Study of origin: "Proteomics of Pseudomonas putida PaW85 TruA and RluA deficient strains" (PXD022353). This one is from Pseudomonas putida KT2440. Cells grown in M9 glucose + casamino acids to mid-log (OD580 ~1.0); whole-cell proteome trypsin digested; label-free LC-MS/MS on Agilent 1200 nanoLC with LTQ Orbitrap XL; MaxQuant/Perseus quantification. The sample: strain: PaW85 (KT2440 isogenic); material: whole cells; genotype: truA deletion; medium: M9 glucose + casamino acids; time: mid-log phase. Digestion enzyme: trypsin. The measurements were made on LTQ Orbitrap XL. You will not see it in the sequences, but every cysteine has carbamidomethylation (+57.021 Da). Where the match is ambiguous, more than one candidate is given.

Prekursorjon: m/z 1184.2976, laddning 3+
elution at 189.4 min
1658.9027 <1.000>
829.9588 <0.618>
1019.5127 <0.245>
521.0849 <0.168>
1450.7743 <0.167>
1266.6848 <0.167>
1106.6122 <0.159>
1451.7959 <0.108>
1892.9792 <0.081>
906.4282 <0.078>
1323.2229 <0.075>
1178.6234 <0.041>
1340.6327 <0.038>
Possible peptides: {"KDSQGNYIIGYTGPVISVPAGGKVETSALLYAGPK": "60%"}
Neutral mass: 3549.871 Da
Identified fragments: {"1658.9027": "y17", "829.9588": "y17++", "1266.6848": "y26++", "1323.2229": "y27++", "906.4282": "b8", "1019.5127": "b9", "1340.6327": "b12", "1892.9792": "b18", "1178.6234": "precursor-NH3+++"}